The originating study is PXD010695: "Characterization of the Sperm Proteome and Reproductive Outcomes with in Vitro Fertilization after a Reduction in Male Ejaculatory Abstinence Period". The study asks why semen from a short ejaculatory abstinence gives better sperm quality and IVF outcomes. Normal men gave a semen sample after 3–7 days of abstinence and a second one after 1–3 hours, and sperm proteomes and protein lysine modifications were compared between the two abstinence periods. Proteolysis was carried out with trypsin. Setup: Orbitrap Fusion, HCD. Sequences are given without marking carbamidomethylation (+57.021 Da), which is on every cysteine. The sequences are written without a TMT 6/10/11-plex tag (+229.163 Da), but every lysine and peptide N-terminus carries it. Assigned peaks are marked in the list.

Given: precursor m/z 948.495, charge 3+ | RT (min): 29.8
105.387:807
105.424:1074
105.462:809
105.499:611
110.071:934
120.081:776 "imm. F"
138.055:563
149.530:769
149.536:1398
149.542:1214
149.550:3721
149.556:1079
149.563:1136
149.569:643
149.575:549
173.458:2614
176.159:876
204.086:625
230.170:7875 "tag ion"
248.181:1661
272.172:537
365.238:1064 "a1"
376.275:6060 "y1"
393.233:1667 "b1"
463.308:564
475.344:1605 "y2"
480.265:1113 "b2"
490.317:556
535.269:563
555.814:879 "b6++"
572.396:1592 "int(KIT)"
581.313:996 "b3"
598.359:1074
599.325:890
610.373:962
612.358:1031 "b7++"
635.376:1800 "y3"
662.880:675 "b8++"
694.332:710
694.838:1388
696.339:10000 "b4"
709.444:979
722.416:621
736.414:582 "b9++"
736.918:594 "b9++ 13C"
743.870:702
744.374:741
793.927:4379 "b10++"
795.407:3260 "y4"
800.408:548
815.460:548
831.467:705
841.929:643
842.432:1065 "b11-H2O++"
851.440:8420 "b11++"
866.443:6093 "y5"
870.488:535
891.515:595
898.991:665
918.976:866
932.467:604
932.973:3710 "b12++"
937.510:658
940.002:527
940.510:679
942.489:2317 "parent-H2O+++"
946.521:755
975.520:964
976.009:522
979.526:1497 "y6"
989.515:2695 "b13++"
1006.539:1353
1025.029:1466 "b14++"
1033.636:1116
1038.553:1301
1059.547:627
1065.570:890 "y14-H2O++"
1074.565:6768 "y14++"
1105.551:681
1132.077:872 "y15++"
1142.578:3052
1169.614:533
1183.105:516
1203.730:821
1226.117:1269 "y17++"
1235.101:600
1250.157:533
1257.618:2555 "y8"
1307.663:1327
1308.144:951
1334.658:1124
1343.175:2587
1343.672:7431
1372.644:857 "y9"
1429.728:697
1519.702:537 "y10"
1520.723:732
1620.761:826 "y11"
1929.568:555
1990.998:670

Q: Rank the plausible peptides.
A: YSTN(deam)GKITFDDYIACCVK (very high, 99%)

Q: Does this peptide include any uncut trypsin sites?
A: The number of missed sites is 1: after K6.